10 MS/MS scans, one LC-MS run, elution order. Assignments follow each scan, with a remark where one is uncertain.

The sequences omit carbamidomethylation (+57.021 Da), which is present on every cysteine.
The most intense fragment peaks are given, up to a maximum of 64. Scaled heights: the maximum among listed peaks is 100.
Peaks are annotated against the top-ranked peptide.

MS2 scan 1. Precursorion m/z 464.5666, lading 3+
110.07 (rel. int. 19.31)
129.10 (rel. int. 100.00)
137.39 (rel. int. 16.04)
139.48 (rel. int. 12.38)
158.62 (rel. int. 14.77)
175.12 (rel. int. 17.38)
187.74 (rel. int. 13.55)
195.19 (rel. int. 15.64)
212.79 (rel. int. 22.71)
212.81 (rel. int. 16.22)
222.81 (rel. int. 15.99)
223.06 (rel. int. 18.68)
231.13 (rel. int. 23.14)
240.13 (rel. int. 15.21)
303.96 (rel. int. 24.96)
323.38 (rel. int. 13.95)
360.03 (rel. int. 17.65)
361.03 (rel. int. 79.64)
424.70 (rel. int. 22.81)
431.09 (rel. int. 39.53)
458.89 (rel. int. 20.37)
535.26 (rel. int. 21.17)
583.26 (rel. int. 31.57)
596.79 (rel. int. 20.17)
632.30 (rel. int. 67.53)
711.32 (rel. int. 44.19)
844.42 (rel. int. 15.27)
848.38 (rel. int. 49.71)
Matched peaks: y_1 +R = 175.12, y_4 +NMY = 583.26, y_5 +Q = 711.32, y_6 +H = 848.38, y_6 2+ = 424.70, y_9 2+ +SEK = 596.79, y_10 2+ +A = 632.30, prec-NH3 3+ = 458.89, imm(H) = 110.07
Candidate: KASEKHQNMYR (high)

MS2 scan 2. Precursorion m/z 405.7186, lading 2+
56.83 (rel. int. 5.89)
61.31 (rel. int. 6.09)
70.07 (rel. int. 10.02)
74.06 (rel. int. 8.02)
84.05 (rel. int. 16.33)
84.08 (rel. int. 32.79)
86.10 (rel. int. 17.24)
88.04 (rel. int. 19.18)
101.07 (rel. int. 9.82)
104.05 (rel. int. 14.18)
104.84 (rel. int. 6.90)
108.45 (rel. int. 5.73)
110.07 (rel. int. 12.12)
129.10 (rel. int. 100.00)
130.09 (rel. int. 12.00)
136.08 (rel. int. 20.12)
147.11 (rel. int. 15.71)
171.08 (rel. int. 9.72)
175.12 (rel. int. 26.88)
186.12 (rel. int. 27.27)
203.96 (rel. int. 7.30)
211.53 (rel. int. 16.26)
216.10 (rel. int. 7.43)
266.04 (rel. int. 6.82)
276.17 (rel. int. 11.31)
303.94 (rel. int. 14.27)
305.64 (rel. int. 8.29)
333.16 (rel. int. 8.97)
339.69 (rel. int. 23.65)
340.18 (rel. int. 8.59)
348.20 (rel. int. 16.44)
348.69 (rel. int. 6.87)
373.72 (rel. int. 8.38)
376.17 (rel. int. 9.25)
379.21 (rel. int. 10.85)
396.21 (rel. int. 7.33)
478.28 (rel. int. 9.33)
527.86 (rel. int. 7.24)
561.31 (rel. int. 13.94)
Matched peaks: y_1 +R = 175.12, y_3 +GF = 379.21, y_4 +V = 478.28, b_2 +GK = 186.12, b_3 +M(ox) = 333.16, y_5-CH4SO = 561.31, prec-CH4SO 2+ = 373.72, imm(K-NH3) = 84.08, imm(M) = 104.05
Candidate: GKM(ox)VGFR (low)

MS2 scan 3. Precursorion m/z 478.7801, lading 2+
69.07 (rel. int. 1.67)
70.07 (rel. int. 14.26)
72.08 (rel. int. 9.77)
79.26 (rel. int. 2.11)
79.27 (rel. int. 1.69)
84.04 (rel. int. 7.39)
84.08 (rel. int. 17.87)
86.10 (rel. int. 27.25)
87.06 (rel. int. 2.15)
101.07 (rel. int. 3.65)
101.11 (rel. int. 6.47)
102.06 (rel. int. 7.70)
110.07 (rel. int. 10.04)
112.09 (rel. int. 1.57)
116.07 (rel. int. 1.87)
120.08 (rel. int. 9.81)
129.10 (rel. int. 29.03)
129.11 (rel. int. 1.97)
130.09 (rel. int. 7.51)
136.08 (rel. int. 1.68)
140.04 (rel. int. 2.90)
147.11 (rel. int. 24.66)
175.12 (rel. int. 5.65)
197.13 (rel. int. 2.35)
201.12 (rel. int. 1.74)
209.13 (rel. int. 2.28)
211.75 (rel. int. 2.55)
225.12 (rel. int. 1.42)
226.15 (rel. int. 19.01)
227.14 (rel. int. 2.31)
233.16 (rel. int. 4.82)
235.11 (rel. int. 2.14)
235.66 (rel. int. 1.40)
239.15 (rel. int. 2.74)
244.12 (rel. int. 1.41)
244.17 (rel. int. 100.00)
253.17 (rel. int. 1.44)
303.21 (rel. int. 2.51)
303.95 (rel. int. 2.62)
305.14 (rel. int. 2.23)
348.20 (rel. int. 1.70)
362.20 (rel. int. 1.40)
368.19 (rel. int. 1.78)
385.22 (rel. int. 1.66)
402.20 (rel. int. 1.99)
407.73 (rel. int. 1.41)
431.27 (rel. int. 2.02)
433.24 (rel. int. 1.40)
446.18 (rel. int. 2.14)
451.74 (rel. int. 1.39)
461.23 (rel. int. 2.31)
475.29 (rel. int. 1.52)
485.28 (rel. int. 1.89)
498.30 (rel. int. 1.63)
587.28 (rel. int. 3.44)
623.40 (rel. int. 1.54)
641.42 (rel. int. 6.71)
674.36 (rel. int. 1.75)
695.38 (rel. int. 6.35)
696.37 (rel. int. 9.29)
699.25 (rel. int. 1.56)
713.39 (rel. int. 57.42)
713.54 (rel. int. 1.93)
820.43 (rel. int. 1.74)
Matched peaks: y_1 +K = 147.11, y_2 +P = 244.17, b_4 = 485.28, b_6 +LD = 713.39, y_1-H2O = 129.10, y_1-NH3 = 130.09, y_2-H2O = 226.15, y_2-NH3 = 227.14, b_6-H2O = 695.38, b_6-NH3 = 696.37, b_6-H2O 2+ = 348.20, a_1 = 101.07, SL internal = 201.12, RLD internal = 385.22, LRLD internal = 498.30, imm(P) = 70.07, imm(Q-NH3) = 84.04, imm(K-NH3) = 84.08, imm(L/I) = 86.10, imm(K) = 101.11, imm(R-NH3) = 112.09, imm(R) = 129.11
Candidate: QSLRLDPK (low)

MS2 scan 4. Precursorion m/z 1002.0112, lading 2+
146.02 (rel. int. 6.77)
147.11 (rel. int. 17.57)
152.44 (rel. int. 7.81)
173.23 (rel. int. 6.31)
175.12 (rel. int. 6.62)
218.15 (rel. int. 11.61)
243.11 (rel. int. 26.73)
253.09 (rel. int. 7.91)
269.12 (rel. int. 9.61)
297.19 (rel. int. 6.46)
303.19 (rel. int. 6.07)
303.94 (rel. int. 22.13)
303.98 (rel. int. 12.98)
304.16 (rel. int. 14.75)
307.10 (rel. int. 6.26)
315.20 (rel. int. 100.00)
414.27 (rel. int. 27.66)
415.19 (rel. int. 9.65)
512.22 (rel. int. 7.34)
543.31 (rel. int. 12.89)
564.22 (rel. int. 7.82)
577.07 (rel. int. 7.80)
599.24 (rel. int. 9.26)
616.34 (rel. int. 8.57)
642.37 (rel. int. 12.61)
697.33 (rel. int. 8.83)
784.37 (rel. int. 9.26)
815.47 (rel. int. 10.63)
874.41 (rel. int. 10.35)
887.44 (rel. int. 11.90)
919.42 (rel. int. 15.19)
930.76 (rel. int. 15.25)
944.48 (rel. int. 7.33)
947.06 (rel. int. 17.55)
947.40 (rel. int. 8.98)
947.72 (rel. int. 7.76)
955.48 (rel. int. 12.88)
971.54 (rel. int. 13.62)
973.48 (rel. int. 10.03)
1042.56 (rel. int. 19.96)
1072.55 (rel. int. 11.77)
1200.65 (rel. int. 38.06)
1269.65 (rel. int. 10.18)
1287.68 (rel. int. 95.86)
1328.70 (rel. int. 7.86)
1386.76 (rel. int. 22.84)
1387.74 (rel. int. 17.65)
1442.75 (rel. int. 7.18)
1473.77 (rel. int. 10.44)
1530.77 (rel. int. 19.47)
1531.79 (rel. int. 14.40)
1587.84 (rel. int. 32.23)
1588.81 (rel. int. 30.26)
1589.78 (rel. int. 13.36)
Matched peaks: none made
Candidate: no reliable match
Seems to contain ions of: ATNQGGSVSGTASLEVEVPAK, 2+, precursor 1001.51. Ions: y_1 = 147.11, y_2 = 218.15, y_3 = 315.20, y_4 = 414.27, b_4 = 415.19, y_9 = 971.54, y_12 = 1200.65, y_13 = 1287.68, y_14 = 1386.76, y_15 = 1473.77

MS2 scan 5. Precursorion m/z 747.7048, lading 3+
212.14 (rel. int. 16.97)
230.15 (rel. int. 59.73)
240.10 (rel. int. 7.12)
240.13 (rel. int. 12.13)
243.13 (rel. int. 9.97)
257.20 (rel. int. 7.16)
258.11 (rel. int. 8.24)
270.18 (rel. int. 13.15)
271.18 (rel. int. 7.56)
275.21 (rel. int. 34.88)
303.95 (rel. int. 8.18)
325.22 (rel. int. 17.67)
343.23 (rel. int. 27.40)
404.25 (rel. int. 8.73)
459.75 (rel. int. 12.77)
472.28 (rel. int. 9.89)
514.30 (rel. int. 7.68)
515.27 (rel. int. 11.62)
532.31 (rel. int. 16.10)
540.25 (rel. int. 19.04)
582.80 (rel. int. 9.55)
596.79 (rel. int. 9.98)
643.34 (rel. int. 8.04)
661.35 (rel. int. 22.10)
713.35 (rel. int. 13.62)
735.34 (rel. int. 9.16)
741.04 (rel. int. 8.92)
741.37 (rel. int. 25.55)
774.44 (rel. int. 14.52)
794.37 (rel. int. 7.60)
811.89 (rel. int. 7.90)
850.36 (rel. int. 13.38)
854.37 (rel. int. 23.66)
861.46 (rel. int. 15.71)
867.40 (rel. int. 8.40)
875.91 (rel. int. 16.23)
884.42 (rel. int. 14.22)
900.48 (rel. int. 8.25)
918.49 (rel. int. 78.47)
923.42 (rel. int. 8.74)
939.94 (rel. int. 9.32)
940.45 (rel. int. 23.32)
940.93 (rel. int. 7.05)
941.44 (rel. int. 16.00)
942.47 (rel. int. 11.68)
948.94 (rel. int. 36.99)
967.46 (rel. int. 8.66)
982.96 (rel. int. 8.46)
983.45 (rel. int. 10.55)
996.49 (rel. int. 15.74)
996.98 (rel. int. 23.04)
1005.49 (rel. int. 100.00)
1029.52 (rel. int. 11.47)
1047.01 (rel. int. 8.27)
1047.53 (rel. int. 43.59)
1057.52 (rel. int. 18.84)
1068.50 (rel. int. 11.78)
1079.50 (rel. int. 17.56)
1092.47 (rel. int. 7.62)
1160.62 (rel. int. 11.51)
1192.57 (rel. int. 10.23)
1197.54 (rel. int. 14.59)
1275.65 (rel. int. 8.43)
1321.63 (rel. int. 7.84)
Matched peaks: none made
Candidate: not identified

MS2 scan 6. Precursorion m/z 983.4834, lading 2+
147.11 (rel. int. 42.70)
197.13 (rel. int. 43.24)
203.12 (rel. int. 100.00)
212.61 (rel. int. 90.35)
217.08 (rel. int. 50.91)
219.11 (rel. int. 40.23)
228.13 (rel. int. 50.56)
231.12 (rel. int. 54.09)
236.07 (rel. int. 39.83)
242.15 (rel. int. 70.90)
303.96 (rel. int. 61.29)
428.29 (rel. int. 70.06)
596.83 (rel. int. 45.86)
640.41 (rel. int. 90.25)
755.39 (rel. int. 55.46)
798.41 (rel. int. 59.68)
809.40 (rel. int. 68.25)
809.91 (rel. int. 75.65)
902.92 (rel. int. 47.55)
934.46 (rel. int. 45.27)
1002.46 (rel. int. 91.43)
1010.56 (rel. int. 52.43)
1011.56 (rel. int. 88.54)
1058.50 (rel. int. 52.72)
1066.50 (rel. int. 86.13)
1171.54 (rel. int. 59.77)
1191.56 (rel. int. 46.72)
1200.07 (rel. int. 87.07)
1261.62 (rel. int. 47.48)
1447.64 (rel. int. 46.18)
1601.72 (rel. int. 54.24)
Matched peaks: none made
Candidate: no confident match

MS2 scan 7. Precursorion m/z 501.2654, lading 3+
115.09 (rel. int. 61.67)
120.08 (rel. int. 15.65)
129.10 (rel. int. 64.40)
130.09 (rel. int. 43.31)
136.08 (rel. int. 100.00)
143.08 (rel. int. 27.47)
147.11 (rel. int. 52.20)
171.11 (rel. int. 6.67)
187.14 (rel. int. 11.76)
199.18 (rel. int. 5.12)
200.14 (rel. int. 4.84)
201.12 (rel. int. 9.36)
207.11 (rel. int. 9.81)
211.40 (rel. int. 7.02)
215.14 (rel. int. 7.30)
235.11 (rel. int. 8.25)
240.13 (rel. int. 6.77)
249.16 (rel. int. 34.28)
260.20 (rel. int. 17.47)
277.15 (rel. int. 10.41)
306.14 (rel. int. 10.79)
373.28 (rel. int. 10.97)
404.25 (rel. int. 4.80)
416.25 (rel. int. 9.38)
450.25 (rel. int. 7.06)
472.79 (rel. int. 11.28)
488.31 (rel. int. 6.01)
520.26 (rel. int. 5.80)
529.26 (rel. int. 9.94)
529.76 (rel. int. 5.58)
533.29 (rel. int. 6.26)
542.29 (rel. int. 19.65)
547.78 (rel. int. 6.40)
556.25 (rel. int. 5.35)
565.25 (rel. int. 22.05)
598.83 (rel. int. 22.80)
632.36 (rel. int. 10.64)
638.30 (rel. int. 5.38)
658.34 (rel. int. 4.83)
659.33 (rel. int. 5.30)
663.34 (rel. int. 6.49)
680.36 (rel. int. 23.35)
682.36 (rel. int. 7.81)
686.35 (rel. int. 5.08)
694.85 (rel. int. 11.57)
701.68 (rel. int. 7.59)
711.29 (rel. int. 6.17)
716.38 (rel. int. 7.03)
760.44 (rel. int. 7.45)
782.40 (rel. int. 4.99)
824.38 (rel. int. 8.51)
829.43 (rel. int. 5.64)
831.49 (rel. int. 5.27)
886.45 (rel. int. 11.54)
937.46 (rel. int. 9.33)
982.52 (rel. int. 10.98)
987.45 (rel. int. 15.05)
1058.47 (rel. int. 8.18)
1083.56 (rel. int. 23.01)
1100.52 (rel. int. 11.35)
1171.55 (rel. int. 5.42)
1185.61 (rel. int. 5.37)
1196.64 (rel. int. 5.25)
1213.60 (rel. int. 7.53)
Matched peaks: none made
Candidate: unidentified

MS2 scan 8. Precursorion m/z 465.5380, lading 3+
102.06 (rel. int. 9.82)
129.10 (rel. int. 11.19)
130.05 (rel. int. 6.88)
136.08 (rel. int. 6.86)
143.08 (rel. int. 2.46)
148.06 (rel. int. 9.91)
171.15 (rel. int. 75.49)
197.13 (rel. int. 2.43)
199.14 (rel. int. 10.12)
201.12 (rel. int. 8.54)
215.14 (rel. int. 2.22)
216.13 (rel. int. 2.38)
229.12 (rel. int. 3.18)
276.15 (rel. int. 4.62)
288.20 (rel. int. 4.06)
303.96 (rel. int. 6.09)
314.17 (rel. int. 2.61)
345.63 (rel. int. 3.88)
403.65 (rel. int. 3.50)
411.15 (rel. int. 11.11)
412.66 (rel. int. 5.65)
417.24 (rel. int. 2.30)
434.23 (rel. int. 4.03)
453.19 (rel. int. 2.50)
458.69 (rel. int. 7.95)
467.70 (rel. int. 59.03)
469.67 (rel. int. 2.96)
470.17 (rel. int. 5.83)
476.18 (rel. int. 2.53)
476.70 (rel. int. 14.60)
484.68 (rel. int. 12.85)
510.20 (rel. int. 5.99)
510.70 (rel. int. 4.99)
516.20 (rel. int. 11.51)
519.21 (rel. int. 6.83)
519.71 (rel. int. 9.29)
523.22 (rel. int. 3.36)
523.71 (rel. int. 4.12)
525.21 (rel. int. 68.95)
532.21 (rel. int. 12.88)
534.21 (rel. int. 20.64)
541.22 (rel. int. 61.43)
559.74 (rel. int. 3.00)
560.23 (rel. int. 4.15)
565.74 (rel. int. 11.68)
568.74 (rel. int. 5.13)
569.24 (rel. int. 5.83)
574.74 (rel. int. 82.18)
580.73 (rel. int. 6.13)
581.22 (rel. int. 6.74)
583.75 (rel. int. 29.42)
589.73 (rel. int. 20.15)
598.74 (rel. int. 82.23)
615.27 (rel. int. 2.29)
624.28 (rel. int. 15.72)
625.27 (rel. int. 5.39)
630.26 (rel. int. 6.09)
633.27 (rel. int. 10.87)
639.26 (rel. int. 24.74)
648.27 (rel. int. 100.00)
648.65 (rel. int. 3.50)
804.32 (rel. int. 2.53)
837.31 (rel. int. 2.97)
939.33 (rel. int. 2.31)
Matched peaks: none made
Candidate: no confident match

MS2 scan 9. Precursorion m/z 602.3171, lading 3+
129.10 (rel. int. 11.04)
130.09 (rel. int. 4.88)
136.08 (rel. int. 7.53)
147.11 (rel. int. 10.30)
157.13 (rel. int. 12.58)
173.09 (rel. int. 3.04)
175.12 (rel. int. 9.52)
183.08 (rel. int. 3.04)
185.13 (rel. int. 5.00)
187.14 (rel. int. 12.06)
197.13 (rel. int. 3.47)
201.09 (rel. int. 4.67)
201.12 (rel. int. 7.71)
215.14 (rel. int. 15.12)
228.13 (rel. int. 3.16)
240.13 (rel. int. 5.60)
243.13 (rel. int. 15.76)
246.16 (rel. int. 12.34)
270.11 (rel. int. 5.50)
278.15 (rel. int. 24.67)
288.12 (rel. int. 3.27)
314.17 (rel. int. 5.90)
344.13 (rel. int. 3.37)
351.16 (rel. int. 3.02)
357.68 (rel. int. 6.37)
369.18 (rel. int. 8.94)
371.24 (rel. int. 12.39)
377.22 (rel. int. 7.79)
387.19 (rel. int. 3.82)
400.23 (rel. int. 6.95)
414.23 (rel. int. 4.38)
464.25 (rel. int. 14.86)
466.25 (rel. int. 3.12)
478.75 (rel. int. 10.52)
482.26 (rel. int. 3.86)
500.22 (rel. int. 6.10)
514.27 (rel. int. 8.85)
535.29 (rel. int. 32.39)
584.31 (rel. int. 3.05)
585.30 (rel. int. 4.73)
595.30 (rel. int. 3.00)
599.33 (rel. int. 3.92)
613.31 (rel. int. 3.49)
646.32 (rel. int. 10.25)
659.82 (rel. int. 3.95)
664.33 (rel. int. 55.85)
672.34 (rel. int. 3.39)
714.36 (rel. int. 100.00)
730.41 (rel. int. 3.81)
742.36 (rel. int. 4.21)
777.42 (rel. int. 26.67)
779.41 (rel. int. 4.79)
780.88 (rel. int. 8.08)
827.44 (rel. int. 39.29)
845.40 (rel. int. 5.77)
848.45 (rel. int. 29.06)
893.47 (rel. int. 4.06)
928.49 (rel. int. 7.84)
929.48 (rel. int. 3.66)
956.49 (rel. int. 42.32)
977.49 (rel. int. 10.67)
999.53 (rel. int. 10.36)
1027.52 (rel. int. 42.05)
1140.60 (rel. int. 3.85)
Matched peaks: none made
Candidate: unidentified
Seems to contain ions of: TIRPMDIEAIEASVMK, 3+, precursor 601.99. Ions: y_1 = 147.11, b_2 = 215.14, y_2 = 278.15, b_3 = 371.24, y_3 = 377.22, y_4 = 464.25, y_5 = 535.29, b_5 = 599.33, y_6 = 664.33, b_6 = 714.36, y_7 = 777.42, b_7 = 827.44, y_8 = 848.45, b_8 = 956.49, y_9 = 977.49, b_9 = 1027.52

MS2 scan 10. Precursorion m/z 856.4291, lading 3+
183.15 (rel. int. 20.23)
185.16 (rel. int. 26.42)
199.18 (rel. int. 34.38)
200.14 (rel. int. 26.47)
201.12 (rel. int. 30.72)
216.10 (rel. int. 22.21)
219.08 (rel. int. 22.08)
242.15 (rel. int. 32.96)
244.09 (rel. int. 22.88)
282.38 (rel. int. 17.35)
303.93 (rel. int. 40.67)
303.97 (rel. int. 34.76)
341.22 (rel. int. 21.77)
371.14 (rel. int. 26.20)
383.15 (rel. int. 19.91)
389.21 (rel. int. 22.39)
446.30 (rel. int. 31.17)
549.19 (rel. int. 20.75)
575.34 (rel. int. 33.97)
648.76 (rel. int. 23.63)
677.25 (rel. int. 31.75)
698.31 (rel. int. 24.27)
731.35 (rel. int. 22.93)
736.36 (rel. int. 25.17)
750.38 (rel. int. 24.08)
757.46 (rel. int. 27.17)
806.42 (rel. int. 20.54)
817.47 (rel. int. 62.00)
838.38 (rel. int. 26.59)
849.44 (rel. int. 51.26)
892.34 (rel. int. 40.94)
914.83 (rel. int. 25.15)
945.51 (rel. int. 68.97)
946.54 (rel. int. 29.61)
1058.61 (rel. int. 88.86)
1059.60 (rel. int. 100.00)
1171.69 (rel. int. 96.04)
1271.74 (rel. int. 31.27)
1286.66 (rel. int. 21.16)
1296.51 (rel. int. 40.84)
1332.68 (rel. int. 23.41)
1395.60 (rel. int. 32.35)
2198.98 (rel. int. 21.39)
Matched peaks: none made
Candidate: unknown

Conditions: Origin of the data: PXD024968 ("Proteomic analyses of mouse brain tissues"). Sample species: Mus musculus. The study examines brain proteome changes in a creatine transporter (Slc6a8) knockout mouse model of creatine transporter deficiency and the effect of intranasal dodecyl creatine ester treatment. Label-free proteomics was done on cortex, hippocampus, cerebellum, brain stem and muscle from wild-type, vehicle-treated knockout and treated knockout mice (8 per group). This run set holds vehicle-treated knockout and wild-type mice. Protease: trypsin. These are HCD spectra acquired on Q Exactive HF.